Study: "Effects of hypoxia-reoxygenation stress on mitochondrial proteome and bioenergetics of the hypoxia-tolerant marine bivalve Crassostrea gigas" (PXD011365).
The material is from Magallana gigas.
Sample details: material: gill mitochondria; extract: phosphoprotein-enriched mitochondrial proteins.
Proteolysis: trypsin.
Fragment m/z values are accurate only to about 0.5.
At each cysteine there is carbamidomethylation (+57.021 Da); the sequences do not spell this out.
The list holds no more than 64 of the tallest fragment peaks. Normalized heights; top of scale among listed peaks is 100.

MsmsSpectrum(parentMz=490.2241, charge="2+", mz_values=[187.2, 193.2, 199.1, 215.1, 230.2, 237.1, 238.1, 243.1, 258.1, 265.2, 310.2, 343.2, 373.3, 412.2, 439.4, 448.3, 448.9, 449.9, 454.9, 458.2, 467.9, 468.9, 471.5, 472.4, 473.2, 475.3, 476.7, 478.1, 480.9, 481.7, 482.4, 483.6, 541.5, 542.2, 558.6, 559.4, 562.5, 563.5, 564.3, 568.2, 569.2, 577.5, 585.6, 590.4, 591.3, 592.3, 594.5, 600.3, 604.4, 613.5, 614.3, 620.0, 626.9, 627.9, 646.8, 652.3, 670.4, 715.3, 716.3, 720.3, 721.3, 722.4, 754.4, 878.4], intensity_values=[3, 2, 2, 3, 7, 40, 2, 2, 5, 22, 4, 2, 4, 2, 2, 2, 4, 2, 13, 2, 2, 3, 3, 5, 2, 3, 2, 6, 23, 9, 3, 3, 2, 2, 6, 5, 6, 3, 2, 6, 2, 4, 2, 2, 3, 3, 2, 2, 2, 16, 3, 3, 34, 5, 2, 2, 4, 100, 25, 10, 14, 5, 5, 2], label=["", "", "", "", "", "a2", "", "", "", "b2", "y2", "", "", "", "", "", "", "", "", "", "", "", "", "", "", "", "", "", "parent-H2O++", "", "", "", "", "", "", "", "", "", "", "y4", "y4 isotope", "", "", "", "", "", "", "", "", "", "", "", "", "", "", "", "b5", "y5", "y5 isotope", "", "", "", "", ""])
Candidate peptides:
  TYFEEYK - 98%
Modifications: none
Chemical formula: C47H62N8O15
Bonds covered: 3 of 6
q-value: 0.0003
Observed mass: 978.434 Da